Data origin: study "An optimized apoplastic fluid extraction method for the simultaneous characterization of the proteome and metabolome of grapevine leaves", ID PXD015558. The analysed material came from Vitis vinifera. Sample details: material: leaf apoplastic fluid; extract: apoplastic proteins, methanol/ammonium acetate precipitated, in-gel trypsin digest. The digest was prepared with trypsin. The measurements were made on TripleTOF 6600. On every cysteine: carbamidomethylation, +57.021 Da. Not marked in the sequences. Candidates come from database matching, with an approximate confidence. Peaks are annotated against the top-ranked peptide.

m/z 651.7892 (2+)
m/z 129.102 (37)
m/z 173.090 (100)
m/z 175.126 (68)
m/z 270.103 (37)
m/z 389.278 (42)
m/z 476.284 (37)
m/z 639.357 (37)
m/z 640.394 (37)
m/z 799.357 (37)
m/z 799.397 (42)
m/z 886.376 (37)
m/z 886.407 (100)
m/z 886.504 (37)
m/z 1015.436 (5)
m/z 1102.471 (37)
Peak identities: 476.284 (y4); 639.357 (y5 +Y); 799.357 (y6 +C); 886.407 (y7 +S); 1015.436 (y8 +E); 1102.471 (y9 +S); 270.103 (b3-H2O); 173.090 (a2)
Proposed sequence: EASESCYSTIR (confident)
PTMs: only the fixed ones | Chemical formula: C52H83N15O22S | Theoretical neutral mass: 1301.5558 Da | Mass error: +6.2 ppm | Explained intensity: 56% | Bonds covered: 6 of 10 | Order taken from the database: E1-A2, S8-R11